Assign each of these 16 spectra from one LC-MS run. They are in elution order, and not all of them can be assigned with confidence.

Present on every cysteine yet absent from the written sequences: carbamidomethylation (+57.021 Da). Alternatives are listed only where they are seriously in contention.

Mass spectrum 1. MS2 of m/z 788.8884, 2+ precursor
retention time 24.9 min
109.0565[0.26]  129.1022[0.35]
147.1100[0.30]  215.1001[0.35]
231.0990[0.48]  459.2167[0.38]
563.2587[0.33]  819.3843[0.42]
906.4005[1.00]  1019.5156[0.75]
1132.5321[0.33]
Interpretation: VDTELLSQQAEESK
Probability: 90%
Modifications: none
Chemical formula: C65H109N17O28
Calculated monoisotopic mass: 1575.7628 Da
Mass error: -0.3 ppm
Share of listed intensity explained: 71%
Cleavages seen: 6 of 13
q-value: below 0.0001
Order taken from the database: V1-D2, T3-L5, A10-S13
Fragment annotation:
y1-H2O: 129.10
y1: 147.11
b2: 215.10
y5: 563.26
y7: 819.38
y8: 906.40
y9: 1019.52

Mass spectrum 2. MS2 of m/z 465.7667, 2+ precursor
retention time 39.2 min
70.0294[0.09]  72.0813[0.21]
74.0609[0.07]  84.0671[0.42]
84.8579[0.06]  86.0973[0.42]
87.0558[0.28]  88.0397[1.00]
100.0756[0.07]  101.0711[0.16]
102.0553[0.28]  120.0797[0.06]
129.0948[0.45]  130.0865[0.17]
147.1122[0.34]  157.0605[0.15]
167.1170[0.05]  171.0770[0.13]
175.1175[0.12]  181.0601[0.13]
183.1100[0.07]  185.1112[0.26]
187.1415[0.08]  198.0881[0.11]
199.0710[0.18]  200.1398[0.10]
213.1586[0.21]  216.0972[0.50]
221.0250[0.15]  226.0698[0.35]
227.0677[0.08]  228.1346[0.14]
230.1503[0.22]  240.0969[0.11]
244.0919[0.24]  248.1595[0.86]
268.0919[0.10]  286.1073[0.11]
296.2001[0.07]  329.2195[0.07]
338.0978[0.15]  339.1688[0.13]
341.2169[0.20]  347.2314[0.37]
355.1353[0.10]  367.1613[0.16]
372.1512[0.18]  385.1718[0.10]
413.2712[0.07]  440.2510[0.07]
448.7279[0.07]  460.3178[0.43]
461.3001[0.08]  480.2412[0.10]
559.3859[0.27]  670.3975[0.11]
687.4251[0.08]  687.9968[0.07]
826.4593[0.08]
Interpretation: NEQVLVTK
Probability: 99%
Modifications: none
Chemical formula: C40H71N11O14
Calculated monoisotopic mass: 929.5182 Da
Mass error: +0.7 ppm
Share of listed intensity explained: 50%
Cleavages seen: 6 of 7
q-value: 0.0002
Order taken from the database: N1-E2
Fragment annotation:
imm. V: 72.08
imm. T: 74.06
imm. L/I: 86.10
a1: 87.06
imm. Q: 101.07
imm. E: 102.06
y1-NH3: 130.09
y1: 147.11
internal-QV-CO: 200.14
internal-VL: 213.16
a2: 216.10
b2-NH3: 227.07
internal-QV: 228.13
y2-H2O: 230.15
b2: 244.09
y2: 248.16
y3-H2O: 329.22
internal-QVL: 341.22
y3: 347.23
b3: 372.15
y4: 460.32
y5: 559.39

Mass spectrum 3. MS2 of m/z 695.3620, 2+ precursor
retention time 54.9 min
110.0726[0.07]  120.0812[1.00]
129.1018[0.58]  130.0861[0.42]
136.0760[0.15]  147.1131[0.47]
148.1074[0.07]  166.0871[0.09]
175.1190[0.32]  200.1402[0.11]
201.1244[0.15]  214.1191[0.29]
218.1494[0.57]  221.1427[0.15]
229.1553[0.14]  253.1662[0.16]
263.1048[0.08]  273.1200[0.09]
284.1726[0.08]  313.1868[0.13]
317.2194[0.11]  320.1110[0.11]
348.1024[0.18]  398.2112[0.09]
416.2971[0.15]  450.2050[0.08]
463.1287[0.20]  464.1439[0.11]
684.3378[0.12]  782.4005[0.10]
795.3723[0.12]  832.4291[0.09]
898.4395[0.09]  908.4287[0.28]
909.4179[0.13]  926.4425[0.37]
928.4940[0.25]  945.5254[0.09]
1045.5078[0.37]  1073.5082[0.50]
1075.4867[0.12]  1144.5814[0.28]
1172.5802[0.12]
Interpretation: LREYGYGSFVAK
Probability: 90%
Modifications: none
Chemical formula: C65H96N16O18
Calculated monoisotopic mass: 1388.7089 Da
Mass error: +0.4 ppm
Share of listed intensity explained: 64%
Cleavages seen: 4 of 11
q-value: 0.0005
Order taken from the database: L1-S8
Fragment annotation:
imm. F: 120.08
y1-H2O: 129.10
y1-NH3: 130.09
imm. Y: 136.08
y1: 147.11
y2-H2O: 200.14
y2-NH3: 201.12
y2: 218.15
b2-NH3: 253.17
y3: 317.22
a8: 898.44
b8-H2O: 908.43
b8-NH3: 909.42
b8: 926.44
a9: 1045.51
b9: 1073.51
a10: 1144.58
b10: 1172.58

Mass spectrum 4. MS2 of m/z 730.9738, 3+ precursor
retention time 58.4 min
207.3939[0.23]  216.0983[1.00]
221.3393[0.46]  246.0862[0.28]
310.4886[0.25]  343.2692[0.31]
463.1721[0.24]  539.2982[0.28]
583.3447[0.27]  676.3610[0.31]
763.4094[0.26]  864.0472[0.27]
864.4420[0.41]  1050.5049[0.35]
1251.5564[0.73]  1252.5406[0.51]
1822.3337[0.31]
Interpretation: TNMDEFAMGGSGETSHYGATK
Probability: 60%
Alternative assignments: none of these [40%]
Fragment annotation:
b2: 216.10
y10: 1050.50
y13: 1251.56

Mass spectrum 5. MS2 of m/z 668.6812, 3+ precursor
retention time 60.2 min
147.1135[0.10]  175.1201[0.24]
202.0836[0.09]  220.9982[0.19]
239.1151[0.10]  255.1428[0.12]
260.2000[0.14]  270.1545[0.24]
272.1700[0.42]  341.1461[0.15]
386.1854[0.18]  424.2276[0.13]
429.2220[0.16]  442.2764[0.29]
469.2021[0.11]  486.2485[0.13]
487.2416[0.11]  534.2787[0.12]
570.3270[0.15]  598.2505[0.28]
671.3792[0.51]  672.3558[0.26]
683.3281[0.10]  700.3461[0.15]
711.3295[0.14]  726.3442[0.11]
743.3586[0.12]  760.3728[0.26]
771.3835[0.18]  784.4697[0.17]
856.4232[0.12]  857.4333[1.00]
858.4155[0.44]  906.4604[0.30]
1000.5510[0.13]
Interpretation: VGSEIKEYIQPGADQEIK
Probability: 90%
Modifications: none
Chemical formula: C88H142N22O31
Calculated monoisotopic mass: 2003.0211 Da
Mass error: +0.3 ppm
Share of listed intensity explained: 37%
Cleavages seen: 6 of 17
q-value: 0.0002
Order taken from the database: V1-I5, K6-Y8, I9-Q10, G12-E16
Fragment annotation:
y1: 147.11
y2: 260.20
internal-PGAD: 341.15
y8²⁺: 429.22
internal-PGADQ: 469.20
b5: 486.25
internal-PGADQE: 598.25
y7-NH3: 743.36
y7: 760.37
y8: 857.43
b8: 906.46

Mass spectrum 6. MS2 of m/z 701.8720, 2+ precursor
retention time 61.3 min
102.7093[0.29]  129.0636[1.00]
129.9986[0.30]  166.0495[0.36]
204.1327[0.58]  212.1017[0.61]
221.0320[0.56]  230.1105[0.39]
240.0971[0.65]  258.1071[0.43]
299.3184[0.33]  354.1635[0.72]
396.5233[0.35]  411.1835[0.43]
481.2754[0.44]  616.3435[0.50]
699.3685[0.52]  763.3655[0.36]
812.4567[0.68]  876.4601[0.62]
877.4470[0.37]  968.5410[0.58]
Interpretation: QELGVLM[Oxidation]AGGNLGK
Probability: 90%
Modifications: oxidation on M7
Chemical formula: C59H103N17O20S
Calculated monoisotopic mass: 1401.7286 Da
Mass error: +0.6 ppm
Share of listed intensity explained: 63%
Cleavages seen: 5 of 13
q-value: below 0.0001
Order taken from the database: Q1-E2, L3-V5, A8-L12, G13-K14
Fragment annotation:
internal-AG: 129.06
y2: 204.13
a2: 230.11
b2-H2O: 240.10
b2: 258.11
b3-NH3: 354.16
b4-NH3: 411.18
y7: 616.34
y8: 763.37
y9-CH4SO: 812.46
y9: 876.46
y11-CH4SO: 968.54

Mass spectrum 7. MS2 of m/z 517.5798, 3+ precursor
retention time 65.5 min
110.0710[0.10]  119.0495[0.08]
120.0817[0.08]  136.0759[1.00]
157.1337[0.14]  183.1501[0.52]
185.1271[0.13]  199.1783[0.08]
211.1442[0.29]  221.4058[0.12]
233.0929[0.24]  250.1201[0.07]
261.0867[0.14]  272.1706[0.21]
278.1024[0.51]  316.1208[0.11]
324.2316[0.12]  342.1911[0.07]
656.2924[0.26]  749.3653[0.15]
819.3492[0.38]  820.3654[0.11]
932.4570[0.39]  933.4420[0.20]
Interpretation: YNMPILYSCHPR
Probability: 90%
Modifications: only the fixed ones
Chemical formula: C69H103N19O18S2
Calculated monoisotopic mass: 1549.7170 Da
Mass error: +0.4 ppm
Share of listed intensity explained: 61%
Cleavages seen: 4 of 11
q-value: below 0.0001
Order taken from the database: Y1-I5, S8-H10, P11-R12
Fragment annotation:
imm. H: 110.07
imm. Y: 136.08
internal-PI-CO: 183.15
internal-PI: 211.14
a2: 250.12
b2-NH3: 261.09
y2: 272.17
y5: 656.29
y6: 819.35
y7: 932.46

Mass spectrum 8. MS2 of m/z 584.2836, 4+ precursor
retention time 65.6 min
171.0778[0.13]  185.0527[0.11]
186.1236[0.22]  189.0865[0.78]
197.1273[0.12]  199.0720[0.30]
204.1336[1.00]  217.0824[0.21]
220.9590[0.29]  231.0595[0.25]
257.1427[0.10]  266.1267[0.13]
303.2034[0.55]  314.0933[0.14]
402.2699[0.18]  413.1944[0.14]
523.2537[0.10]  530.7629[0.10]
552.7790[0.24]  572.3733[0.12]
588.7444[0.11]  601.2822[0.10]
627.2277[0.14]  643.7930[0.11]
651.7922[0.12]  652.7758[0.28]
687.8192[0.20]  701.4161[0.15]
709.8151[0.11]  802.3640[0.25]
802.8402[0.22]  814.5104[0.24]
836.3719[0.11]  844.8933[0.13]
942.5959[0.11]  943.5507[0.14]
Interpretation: DTDDATHSHQFHQIEGLVVGK
Probability: 90%
Modifications: none
Chemical formula: C100H152N30O35
Calculated monoisotopic mass: 2333.1036 Da
Mass error: +0.7 ppm
Share of listed intensity explained: 55%
Cleavages seen: 7 of 20
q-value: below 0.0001
Order taken from the database: D1-T2, D3-Q13, G16-L17, G20-K21
Fragment annotation:
y2-H2O: 186.12
a2: 189.09
b2-H2O: 199.07
y2: 204.13
b2: 217.08
internal-DD: 231.06
y3: 303.20
b3-H2O: 314.09
y4: 402.27
internal-HQF: 413.19
y6: 572.37
y7: 701.42
y8: 814.51

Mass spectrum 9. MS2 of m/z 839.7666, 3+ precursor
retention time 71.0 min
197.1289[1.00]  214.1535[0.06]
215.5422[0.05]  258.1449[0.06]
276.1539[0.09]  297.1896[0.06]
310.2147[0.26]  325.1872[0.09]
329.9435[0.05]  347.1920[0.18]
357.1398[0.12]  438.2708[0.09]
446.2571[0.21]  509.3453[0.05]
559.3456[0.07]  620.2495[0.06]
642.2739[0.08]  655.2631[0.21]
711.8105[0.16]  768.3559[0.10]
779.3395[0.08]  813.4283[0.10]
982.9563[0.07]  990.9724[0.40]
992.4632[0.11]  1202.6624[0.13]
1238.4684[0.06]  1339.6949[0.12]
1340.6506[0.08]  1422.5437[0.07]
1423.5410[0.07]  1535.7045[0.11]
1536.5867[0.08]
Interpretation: AGVPVIPGSDGEVHNSEEALIVAEK
Probability: 90%
Modifications: none
Chemical formula: C109H177N29O39
Calculated monoisotopic mass: 2516.2758 Da
Mass error: +0.8 ppm
Share of listed intensity explained: 37%
Cleavages seen: 7 of 24
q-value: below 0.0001
Order taken from the database: A1-P4, V5-I6, P7-V13, H14-L20, E24-K25
Fragment annotation:
y2-H2O: 258.14
y2: 276.15
a4: 297.19
internal-PVI: 310.21
b4: 325.19
y3: 347.19
internal-PGSD: 357.14
y4: 446.26
y5: 559.35
y19²⁺: 990.97
y12: 1339.69

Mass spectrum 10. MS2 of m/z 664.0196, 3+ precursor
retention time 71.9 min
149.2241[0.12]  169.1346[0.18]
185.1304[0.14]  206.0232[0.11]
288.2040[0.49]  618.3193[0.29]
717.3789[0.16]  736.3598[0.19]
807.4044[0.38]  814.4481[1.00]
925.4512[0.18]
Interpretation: KSFEMIALQQPVSQDLR
Probability: 90%
Modifications: none
Chemical formula: C87H144N24O27S
Calculated monoisotopic mass: 1989.0353 Da
Mass error: +0.8 ppm
Share of listed intensity explained: 77%
Cleavages seen: 6 of 16
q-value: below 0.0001
Order taken from the database: K1-I6, L8-Q10, S13-D15, L16-R17
Fragment annotation:
y2: 288.20
y5: 618.32
y6: 717.38
b6: 736.36
b7: 807.40
y7: 814.45

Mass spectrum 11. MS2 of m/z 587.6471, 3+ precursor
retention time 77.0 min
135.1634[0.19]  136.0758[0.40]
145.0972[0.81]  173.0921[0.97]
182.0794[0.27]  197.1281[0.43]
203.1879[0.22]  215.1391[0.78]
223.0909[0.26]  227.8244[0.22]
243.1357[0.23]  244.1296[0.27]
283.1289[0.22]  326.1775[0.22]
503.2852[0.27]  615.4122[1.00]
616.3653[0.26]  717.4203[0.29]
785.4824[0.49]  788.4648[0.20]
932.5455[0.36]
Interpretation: EISATELTQATLENIK
Probability: 90%
Modifications: none
Chemical formula: C75H129N19O29
Calculated monoisotopic mass: 1759.9204 Da
Mass error: -0.5 ppm
Share of listed intensity explained: 24%
Cleavages seen: 5 of 15
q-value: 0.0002
Order taken from the database: E1-I2, S3-Q9, E13-K16
Fragment annotation:
a2: 215.14
b2: 243.14
y4: 503.29
y5: 616.37
y6: 717.42
y7: 788.46

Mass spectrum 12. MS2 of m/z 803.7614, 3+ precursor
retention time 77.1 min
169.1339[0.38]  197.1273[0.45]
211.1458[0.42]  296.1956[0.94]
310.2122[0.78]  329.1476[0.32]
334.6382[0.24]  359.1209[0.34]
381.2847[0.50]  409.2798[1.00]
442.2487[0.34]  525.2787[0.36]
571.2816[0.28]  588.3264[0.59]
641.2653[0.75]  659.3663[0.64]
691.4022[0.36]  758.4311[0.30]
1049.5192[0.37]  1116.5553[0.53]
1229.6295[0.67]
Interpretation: LPVVPANM[Oxidation]QTILDENVAEQLAK
Probability: 90%
Modifications: oxidation on M8
Chemical formula: C105H177N27O35S
Calculated monoisotopic mass: 2408.2621 Da
Mass error: +0.1 ppm
Share of listed intensity explained: 75%
Cleavages seen: 9 of 21
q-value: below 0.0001
Order taken from the database: L1-P2, P5-N7, M8-I11, D13-N15, E18-K22
Fragment annotation:
internal-PV-CO: 169.13
internal-PV: 197.13
b2: 211.15
internal-PVV: 296.20
b3: 310.21
a4: 381.28
b4: 409.28
y5: 588.33
y6: 659.37
b7: 691.40
y7: 758.43
b10-H2O: 1049.52
y10: 1116.56
y11: 1229.63

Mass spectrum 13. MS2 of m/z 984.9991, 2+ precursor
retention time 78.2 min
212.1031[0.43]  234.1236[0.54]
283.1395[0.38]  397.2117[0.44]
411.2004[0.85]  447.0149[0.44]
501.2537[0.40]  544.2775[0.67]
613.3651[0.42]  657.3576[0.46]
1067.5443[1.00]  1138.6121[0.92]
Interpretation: NFNGIDGIAPNAQIFSYK
Probability: 60%
Alternative assignments: none of these [40%]
Fragment annotation:
internal-PN: 212.10
a2: 234.12
internal-APN: 283.14
y3: 397.21
internal-PNAQ: 411.20
y4: 544.28
y5: 657.36
y9: 1067.54

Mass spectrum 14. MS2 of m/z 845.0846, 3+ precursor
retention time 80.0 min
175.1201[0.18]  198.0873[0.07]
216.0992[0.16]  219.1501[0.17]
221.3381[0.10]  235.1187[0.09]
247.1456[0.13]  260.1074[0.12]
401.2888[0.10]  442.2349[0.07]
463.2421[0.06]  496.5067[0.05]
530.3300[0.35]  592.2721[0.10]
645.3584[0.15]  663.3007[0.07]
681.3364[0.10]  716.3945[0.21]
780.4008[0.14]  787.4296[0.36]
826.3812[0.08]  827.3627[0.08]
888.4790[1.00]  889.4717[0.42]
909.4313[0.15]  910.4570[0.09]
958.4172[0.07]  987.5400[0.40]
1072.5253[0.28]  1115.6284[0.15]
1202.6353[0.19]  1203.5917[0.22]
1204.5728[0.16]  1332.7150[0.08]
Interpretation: FVAPHEVEYMQSQVTAADELIR
Probability: 99%
Modifications: none
Chemical formula: C112H173N29O36S
Calculated monoisotopic mass: 2532.2319 Da
Mass error: +0.0 ppm
Share of listed intensity explained: 72%
Cleavages seen: 14 of 21
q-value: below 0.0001
Order taken from the database: F1-V2, A3-E6, M10-Q11, S12-Q13
Fragment annotation:
y1: 175.12
internal-QS-H2O: 198.09
internal-QS: 216.10
a2: 219.15
internal-PH: 235.12
b2: 247.15
internal-MQ: 260.11
y3: 401.29
y4: 530.33
internal-PHEVE: 592.27
y5: 645.36
b6: 681.34
y6: 716.39
b7: 780.40
y7: 787.43
y8: 888.48
b8: 909.43
y9: 987.54
b9: 1072.53
y11: 1202.64

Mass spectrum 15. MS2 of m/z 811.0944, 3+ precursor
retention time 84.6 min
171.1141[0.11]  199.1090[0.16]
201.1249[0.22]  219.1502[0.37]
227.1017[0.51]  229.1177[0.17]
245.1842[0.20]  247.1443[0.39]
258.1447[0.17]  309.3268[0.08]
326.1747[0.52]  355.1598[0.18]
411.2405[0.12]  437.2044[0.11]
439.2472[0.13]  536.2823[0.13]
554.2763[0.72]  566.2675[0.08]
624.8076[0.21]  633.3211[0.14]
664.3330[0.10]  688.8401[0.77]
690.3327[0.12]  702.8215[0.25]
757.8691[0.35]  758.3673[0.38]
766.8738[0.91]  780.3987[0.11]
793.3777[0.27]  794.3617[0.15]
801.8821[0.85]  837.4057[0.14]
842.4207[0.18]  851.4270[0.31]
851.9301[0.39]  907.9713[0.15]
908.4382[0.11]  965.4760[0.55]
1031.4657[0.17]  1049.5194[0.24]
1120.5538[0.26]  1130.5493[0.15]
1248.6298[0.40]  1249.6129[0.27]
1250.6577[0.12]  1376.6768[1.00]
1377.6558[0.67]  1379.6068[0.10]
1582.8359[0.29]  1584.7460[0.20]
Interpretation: VFVGAEHTHAAQQPEVLDISGLI
Probability: 90%
Modifications: none
Chemical formula: C109H171N29O34
Calculated monoisotopic mass: 2430.2543 Da
Mass error: +2.9 ppm
Share of listed intensity explained: 56%
Cleavages seen: 10 of 22
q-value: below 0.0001
Order taken from the database: V1-F2, V3-A10, P14-E15, I19-G21
Fragment annotation:
internal-GL: 171.11
internal-PE-CO: 199.11
internal-IS: 201.12
a2: 219.15
internal-PE: 227.10
internal-EV: 229.12
y2: 245.18
b2: 247.14
internal-ISG: 258.14
internal-QPE: 355.16
b12²⁺: 624.81
b13²⁺: 688.84
b15-NH3²⁺: 793.38
b15²⁺: 801.88
b16-H2O²⁺: 842.42
b16²⁺: 851.43
b16²⁺ isotope: 851.93
b17²⁺: 907.97
b18²⁺: 965.48
b10: 1049.52
b11: 1120.55
b12: 1248.63
b13: 1376.68
b15-H2O: 1584.75

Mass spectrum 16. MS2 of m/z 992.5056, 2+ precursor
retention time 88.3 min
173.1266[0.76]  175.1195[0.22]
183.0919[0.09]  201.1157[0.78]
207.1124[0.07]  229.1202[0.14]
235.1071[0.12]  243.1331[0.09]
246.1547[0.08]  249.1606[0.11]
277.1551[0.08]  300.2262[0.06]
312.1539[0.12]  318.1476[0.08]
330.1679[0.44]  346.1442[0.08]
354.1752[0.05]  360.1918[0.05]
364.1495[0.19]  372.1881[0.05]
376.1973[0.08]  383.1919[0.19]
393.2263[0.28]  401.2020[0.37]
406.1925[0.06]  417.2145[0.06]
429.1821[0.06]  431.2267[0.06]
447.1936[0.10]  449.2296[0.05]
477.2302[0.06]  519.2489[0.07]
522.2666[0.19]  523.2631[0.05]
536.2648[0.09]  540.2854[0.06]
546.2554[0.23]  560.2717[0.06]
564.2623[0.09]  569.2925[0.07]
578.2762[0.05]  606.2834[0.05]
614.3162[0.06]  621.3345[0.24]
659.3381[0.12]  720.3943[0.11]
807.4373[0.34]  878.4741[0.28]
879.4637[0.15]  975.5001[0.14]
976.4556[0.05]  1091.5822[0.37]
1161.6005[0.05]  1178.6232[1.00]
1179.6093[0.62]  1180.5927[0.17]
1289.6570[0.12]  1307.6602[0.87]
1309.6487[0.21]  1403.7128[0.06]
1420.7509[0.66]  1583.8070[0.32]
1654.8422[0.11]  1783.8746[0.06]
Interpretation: TVEAYLESVNASVVEFAR
Probability: 99%
Modifications: none
Chemical formula: C88H138N22O30
Calculated monoisotopic mass: 1982.9949 Da
Mass error: +0.9 ppm
Share of listed intensity explained: 72%
Cleavages seen: 15 of 17
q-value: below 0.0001
Order taken from the database: T1-V2, V9-N10
Fragment annotation:
a2: 173.13
y1: 175.12
internal-AY-CO: 207.11
internal-VE: 229.12
internal-AY: 235.11
internal-LE: 243.13
y2: 246.15
internal-YL-CO: 249.16
internal-YL: 277.16
b3-H2O: 312.15
b3: 330.17
internal-EAY: 364.15
internal-SVNA: 372.19
y3-NH3: 376.20
b4-H2O: 383.19
y3: 393.23
b4: 401.20
y4: 522.27
b5-H2O: 546.26
b5: 564.26
y5: 621.33
b6-H2O: 659.34
y6: 720.39
y7: 807.44
y8: 878.47
y9-NH3: 975.50
y10: 1091.58
y11-NH3: 1161.60
y11: 1178.62
y12-H2O: 1289.66
y12: 1307.66
y13-NH3: 1403.71
y13: 1420.75
y14: 1583.81
y15: 1654.84
y16: 1783.87

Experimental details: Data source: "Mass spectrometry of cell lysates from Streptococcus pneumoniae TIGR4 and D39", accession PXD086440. The study's record names Streptococcus pneumoniae TIGR4 and Streptococcus pneumoniae D39. Cell lysates of Streptococcus pneumoniae strains TIGR4, a TIGR4 prp deletion mutant and D39 were fractionated by size-exclusion chromatography to identify an unknown protease. Protein bands from SDS-PAGE of the collected fractions were excised and identified by LC-MS/MS. Sample details: strain: TIGR4; genotype: wild type; material: cell lysate; extract: size-exclusion fractions 4-5, >10 kDa, SDS-PAGE band. Protease for the digest: trypsin. The experiment used Q Exactive HF as its mass spectrometer.